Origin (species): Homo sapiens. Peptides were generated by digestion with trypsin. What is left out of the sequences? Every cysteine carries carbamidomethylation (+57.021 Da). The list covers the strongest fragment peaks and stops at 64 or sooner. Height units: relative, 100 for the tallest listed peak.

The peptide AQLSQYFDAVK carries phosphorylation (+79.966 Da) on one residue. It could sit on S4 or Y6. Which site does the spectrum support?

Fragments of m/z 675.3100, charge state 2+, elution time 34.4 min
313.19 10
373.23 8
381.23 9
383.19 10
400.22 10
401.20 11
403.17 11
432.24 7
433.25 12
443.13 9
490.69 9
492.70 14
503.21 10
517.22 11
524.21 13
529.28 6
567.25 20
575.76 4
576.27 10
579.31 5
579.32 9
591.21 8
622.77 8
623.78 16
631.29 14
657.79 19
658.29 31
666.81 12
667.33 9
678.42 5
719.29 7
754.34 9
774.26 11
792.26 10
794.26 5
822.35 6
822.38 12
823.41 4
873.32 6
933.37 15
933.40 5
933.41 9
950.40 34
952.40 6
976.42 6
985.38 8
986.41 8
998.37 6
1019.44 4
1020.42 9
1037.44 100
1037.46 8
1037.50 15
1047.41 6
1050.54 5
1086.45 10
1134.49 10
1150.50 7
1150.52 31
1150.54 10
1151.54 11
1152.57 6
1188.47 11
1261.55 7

Y6 bears the modification, and the peptide is AQLSQY(ph)FDAVK. What is seen for b4 at 400.22, y6 at 822.35 and y7 at 950.40 fits Y6 and does not fit S4.

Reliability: 99%
Ion assignments:
- 313.19: b3
- 383.19: b4-17
- 400.22: b4
- 403.17: y6-17^2
- 432.24: y4
- 567.25: y9-17^2
- 575.76: y9^2
- 579.32: y5
- 631.29: y10-17^2
- 822.35: y6
- 933.37: y7-17
- 950.40: y7
- 1019.44: y8-18
- 1020.42: y8-17
- 1037.44: y8
- 1086.45: b9-18
- 1150.52: y9
- 1261.55: y10-17